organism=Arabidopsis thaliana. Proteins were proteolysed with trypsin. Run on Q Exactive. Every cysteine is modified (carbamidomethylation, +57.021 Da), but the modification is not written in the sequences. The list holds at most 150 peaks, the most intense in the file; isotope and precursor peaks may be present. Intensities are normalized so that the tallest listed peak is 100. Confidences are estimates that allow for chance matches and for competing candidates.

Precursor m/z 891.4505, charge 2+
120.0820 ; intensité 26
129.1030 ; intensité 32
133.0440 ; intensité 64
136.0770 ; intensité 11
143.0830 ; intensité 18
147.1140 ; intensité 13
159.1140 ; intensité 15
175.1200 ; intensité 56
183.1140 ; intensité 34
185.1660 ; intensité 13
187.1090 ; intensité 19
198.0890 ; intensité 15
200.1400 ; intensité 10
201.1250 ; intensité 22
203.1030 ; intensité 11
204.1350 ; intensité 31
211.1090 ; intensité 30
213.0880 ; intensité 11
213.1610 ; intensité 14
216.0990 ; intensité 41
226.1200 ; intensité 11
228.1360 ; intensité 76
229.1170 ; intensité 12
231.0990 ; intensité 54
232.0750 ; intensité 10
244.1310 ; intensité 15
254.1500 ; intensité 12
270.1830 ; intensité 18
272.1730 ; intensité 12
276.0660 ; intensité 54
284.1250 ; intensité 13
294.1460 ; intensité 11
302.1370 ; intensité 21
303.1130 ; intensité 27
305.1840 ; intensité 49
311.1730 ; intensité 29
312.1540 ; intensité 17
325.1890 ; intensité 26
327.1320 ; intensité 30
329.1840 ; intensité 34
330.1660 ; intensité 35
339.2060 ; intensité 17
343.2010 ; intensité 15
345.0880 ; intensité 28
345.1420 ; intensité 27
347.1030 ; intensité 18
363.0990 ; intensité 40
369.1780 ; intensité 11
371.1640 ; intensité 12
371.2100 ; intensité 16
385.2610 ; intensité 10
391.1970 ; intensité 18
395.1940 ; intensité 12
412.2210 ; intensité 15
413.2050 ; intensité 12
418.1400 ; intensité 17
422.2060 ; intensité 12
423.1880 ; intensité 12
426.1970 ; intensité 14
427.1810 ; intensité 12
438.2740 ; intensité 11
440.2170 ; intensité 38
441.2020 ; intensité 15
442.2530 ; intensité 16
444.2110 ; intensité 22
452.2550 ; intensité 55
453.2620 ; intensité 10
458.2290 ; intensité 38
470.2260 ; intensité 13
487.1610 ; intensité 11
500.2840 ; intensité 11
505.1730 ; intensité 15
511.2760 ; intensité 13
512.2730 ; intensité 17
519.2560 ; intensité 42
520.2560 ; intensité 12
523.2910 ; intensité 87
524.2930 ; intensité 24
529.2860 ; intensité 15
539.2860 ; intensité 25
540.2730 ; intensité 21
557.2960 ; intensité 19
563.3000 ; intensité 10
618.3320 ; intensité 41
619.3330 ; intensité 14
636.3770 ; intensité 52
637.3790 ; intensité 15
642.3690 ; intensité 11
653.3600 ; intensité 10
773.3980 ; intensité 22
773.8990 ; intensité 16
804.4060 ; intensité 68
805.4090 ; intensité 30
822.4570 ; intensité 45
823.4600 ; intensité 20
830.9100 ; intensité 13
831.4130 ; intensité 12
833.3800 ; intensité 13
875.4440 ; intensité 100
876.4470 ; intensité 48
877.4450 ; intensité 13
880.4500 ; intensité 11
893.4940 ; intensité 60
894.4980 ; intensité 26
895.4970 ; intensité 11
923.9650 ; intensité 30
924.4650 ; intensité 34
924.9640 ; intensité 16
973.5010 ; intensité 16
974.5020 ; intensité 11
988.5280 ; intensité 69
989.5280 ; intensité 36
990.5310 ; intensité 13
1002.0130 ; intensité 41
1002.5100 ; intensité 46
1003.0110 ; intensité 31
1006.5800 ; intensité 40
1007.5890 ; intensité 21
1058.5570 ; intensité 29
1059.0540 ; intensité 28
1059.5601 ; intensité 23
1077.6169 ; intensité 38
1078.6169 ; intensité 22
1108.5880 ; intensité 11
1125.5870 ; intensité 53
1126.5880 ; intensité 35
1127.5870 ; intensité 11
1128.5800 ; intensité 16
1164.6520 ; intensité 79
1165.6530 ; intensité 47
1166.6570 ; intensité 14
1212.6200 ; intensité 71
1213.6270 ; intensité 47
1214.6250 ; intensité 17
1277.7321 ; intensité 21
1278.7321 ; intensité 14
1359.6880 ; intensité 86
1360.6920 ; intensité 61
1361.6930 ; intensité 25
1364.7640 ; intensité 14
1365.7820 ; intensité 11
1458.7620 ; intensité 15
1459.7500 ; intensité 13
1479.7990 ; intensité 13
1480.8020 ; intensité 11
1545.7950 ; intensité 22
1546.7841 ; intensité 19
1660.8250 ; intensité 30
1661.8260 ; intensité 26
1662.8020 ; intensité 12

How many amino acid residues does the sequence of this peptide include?
It has 17 residues.

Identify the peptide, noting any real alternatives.
AACDSLSALAWIAFTGK (confidence 0.99)

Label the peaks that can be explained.
147.1140 y1; 204.1350 y2; 305.1840 y3; 452.2550 y4; 523.2910 y5; 636.3770 y6; 822.4570 y7; 893.4940 y8; 1006.5800 y9; 1077.6169 y10; 1164.6520 y11; 1277.7321 y12; 1364.7640 y13; 1479.7990 y14; 143.0830 b2; 303.1130 b3; 418.1400 b4; 505.1730 b5; 129.1030 y1-H2O; 187.1090 y2-NH3; 487.1610 b5-H2O; 343.2010 internal SALA; 345.0880 internal CDS-H2O; 347.1030 internal ACD; 363.0990 internal CDS; 371.2100 internal LAW; 120.0820 imm. F; 133.0440 imm. C(cam); 453.2620 y4 isotope; 524.2930 y5 isotope; 637.3790 y6 isotope; 823.4600 y7 isotope; 894.4980 y8 isotope; 895.4970 y8 2nd isotope; 1007.5890 y9 isotope; 1078.6169 y10 isotope; 1165.6530 y11 isotope; 1166.6570 y11 2nd isotope; 1278.7321 y12 isotope; 1480.8020 y14 isotope

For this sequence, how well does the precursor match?
The deviation from the calculated m/z of 891.4482 is +2.6 ppm.

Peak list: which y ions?
y1, y2, y3, y4, y5, y6, y7, y8, y9, y10, y11, y12, y13 and y14.